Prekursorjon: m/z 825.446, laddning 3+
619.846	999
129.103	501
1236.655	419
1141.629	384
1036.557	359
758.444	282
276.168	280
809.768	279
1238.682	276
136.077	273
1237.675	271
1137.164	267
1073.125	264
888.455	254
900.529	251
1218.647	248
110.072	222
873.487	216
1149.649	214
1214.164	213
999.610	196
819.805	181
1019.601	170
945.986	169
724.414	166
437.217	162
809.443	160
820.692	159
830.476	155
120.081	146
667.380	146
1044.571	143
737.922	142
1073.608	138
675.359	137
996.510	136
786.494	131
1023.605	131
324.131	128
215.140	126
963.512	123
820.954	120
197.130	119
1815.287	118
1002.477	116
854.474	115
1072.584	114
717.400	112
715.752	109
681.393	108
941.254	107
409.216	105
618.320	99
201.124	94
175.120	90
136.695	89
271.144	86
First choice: LFRDIVEYLSPPDVLVINDTR [0.90]
Mods: none
Elemental formula: C113H180N28O34
Monoisotopic mass: 2473.3217 Da
Intensity explained: 43%
Protein: S-adenosylmethionine:tRNA ribosyltransferase-isomerase (queA, A0A1M6H7H7)
Labelled peaks: 619.846 (y11++); 1236.655 (b10); 1141.629 (y10); 1036.557 (b8); 276.168 (y2); 1238.682 (y11); 136.077 (immonium Y); 1237.675 (precursor++); 1218.647 (b10-H2O); 873.487 (b7); 1149.649 (b9); 830.476 (y7); 120.081 (immonium F); 1044.571 (y9); 963.512 (y17-NH3++); 717.400 (y6); 618.320 (y5); 201.124 (int LS); 175.120 (y1)

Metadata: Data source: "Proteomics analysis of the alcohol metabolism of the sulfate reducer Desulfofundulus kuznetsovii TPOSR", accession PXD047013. Sample from Desulfofundulus sp. TPOSR. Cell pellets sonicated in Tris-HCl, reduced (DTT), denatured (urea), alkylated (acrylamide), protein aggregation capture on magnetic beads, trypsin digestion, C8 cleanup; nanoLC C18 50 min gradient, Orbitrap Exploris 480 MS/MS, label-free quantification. Recorded for this sample: strain: TPOSR (DSM 110707); genome: GCF_011393055.1; material: cells; treatment: lactate (20 mM) as electron donor; time: mid-exponential phase. Digestion of the proteins employed trypsin. Fragmentation: HCD; instrument: Orbitrap Exploris 480.